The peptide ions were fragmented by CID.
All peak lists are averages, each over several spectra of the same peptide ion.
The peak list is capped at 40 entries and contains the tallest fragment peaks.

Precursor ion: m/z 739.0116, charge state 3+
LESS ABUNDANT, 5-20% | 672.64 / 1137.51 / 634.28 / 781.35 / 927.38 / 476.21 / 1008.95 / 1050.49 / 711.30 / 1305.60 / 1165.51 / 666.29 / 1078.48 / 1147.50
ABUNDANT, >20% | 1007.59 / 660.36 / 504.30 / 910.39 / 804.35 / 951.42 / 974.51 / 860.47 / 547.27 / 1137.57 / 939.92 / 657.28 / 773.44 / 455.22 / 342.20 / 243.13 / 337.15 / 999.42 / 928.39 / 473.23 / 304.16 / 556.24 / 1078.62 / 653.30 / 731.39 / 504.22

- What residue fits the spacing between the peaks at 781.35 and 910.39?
  Delta = 129.04; match: glutamate (E) (residue mass 129.04).

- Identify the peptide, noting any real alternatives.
  AQHPAEFEPASVFFTHDER
Probability: 99%

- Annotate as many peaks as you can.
  b8 910.39, y6 804.35, y7 951.42, y16(2+) 939.92, y5 657.28, b3 337.15, y2 304.16, y4 556.24, y11(2+) 653.30, b9(2+) 504.22, y17(3+) 672.64, y9 1137.51, b6 634.28, b7 781.35, y7(2+) 476.21, y8 1050.49, y11 1305.60, b11 1165.51, b10 1078.48, b11-H2O 1147.50